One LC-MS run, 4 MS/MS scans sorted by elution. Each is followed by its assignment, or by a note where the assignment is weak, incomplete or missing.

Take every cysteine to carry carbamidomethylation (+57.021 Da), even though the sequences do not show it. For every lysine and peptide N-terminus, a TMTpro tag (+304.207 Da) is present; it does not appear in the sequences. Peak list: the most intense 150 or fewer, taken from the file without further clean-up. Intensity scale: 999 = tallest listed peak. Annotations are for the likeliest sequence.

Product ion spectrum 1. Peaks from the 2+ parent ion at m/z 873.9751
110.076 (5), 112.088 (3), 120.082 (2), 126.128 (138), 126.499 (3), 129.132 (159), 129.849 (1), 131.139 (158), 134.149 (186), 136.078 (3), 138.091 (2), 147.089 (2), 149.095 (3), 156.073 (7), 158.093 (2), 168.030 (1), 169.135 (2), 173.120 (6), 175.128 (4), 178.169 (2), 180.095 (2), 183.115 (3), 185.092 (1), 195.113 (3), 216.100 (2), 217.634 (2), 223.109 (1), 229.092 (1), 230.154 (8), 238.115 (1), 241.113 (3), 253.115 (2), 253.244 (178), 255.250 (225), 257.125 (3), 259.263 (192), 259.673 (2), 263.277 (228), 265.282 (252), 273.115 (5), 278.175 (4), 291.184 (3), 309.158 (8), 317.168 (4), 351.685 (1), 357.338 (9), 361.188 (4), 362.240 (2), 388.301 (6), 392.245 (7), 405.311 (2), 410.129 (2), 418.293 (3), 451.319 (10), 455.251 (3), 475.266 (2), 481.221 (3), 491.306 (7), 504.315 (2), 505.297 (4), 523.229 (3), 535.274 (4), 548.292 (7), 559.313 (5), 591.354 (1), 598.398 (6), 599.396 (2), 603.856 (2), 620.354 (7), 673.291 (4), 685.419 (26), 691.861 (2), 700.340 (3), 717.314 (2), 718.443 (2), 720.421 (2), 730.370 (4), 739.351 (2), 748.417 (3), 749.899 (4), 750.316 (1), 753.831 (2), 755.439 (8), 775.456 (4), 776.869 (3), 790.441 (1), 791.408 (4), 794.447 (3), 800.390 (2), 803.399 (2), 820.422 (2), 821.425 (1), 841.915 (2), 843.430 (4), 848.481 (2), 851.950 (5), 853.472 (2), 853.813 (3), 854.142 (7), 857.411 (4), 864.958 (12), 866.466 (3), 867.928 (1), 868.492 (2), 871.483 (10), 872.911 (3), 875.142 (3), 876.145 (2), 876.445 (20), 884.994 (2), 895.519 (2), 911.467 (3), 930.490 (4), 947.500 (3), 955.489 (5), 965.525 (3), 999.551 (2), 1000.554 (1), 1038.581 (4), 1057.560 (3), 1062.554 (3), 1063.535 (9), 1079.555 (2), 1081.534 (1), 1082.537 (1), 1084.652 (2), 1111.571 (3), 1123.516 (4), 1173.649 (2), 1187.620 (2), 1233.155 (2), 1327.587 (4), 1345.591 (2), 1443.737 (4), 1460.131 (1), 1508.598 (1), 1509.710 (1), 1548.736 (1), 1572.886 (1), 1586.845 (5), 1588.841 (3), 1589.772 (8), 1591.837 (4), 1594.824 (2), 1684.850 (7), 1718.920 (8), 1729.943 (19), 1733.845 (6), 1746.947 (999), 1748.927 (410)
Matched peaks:
imm(F)	120.082
tag reporter	126.128
tag reporter	129.132
tag reporter	131.139
tag reporter	134.149
b1	392.245
y1	451.319
b2	491.306
y2	598.398
y2 M+1	599.396
b3	620.354
y3	685.419
a4	720.421
b4	748.417
y5-H2O	853.472
p-H2O++	864.958
y5	871.483
b6-NH3	930.490
b6	947.500
y6	999.551
y6 M+1	1000.554
b7	1062.554
p	1746.947
Rank 1: SVEQQADSFK - high

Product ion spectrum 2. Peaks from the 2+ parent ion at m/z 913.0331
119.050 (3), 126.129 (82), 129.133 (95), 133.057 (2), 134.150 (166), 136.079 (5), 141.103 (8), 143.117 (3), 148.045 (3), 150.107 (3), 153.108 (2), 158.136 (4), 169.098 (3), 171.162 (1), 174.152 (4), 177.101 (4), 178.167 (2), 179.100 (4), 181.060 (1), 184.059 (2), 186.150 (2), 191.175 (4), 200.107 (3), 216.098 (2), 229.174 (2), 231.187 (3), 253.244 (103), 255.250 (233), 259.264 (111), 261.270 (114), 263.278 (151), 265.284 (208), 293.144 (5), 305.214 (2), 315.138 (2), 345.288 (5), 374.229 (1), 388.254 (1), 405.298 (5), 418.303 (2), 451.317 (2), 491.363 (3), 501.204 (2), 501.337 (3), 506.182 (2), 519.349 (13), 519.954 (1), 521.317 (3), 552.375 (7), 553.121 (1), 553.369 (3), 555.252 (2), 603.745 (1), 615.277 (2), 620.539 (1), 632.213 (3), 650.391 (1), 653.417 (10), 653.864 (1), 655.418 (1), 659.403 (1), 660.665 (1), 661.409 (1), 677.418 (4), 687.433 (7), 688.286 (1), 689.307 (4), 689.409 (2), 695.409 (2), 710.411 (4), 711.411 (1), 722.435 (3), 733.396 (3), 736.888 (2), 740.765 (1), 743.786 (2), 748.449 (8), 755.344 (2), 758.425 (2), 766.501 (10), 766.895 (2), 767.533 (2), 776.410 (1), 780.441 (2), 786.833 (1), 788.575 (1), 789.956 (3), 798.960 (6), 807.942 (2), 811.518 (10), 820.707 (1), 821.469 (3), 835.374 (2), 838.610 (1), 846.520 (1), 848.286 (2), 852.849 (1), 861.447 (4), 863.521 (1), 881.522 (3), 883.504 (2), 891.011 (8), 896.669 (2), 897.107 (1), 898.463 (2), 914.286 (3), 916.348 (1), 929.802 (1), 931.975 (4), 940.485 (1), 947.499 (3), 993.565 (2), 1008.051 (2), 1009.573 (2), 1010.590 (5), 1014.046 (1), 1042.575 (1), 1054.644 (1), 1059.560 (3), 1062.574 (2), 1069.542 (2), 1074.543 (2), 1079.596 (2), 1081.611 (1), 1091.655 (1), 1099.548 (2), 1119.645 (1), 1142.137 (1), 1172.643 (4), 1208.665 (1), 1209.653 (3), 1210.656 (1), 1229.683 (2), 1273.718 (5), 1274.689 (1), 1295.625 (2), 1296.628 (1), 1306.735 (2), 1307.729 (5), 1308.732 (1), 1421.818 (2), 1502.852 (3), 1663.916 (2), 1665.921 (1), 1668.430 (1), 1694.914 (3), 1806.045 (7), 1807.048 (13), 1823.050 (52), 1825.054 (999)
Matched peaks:
tag reporter	126.129
tag reporter	129.133
tag reporter	134.150
tag ion	305.214
y1	451.317
b2-H2O	501.337
b2	519.349
y2	552.375
y3	653.417
y9++	653.864
b4	687.433
y10++	710.411
y4	766.501
y5-H2O	863.521
y5	881.522
y6	1009.573
b7	1059.560
b8	1172.643
y8	1209.653
y8 M+1	1210.656
b9	1273.718
y9	1306.735
p	1825.054
Rank 1: TLPAEQDLTTK - low

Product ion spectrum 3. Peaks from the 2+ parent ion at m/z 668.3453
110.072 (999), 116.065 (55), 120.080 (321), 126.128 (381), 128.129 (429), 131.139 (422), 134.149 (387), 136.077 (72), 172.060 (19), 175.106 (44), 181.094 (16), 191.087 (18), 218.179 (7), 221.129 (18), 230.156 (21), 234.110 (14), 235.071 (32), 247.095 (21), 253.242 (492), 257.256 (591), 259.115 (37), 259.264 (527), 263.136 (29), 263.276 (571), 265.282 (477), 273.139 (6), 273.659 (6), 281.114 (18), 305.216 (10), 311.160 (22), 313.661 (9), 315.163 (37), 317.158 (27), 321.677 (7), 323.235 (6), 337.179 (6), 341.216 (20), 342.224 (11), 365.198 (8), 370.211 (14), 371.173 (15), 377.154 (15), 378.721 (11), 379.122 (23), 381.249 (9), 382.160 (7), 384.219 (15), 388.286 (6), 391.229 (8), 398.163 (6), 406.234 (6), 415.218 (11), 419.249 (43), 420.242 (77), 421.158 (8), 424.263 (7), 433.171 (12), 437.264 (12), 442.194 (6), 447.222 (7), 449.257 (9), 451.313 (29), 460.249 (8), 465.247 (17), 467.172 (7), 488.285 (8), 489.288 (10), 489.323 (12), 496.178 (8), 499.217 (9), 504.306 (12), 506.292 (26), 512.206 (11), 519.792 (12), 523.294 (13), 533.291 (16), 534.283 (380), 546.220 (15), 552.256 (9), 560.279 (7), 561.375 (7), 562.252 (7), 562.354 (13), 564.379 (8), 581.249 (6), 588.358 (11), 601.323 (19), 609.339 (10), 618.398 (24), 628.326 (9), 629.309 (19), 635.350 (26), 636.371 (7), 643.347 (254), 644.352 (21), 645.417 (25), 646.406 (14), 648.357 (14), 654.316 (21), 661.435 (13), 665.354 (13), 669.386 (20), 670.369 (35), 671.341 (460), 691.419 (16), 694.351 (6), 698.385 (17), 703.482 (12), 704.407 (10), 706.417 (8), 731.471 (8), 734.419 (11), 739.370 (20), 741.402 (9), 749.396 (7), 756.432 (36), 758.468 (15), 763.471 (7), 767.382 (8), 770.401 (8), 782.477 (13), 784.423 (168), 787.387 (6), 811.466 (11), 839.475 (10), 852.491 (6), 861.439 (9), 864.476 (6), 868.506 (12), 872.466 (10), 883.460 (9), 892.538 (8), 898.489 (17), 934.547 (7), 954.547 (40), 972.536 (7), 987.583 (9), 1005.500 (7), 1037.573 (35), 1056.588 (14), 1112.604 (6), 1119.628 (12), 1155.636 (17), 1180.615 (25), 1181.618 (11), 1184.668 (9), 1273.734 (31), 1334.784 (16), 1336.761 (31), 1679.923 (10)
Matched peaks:
imm(H)	110.072
imm(F)	120.080
tag reporter	126.128
tag reporter	128.129
tag reporter	131.139
tag reporter	134.149
y2	281.114
tag ion	305.216
y3	382.160
b1	420.242
b5++	449.257
a2	506.292
b2	534.283
a3	643.347
a3 M+1	644.352
b3-NH3	654.316
y6	665.354
b3	671.341
a4	756.432
b4	784.423
b6	954.547
b7-H2O	1037.573
Rank 1: DNHLLGTFD - high

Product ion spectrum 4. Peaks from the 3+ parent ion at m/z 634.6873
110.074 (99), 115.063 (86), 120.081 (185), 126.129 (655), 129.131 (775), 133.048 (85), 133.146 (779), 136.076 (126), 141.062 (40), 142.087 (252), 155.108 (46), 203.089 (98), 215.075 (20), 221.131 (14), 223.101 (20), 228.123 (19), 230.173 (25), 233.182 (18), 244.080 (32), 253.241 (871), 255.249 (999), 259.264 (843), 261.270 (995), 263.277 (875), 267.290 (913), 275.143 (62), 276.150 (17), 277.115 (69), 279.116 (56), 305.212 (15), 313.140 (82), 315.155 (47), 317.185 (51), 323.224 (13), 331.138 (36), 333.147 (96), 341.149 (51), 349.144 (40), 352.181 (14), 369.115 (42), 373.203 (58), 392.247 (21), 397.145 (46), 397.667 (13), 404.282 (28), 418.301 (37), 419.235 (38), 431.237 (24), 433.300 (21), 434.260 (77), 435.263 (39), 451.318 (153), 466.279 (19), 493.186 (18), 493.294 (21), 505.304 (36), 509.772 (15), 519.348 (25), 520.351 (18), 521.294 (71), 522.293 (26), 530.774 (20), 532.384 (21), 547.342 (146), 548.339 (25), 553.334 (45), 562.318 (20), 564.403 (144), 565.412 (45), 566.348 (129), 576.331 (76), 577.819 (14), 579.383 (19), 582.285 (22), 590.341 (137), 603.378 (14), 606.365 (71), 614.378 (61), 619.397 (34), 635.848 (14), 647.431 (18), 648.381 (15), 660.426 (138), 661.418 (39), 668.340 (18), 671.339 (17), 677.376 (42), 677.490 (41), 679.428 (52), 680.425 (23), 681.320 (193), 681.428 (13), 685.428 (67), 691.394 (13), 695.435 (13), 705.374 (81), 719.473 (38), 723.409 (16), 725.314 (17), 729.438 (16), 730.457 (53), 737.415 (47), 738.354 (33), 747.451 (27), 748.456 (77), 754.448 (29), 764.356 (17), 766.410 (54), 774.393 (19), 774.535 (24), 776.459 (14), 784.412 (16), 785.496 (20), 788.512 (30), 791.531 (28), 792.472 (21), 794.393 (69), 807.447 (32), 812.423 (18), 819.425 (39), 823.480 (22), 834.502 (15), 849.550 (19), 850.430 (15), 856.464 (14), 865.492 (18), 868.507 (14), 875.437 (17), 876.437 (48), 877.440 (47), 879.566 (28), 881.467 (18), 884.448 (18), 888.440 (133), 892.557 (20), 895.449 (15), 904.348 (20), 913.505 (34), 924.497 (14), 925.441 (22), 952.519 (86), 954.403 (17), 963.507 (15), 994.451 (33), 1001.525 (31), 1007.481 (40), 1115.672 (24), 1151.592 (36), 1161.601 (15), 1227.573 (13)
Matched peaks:
tag reporter	126.129
tag reporter	129.131
tag reporter	133.146
tag ion	305.212
b1	392.247
y1	451.318
a2	493.294
b2	521.294
b2 M+1	522.293
y2	564.403
y3	677.490
b3	681.320
y9++	691.394
a4	766.410
y4	791.531
b4	794.393
b5	895.449
Rank 1: SECLTESNLIK - high

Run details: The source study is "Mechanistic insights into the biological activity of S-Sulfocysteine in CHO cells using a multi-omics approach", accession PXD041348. organism=Cricetulus griseus. The sample: run type: fraction series; strain: CHO-K1 GS; material: cells; extract: tryptic peptides, high pH reversed-phase fraction; fraction: fraction 2. The enzyme used for digestion was trypsin. Instrument = timsTOF Pro.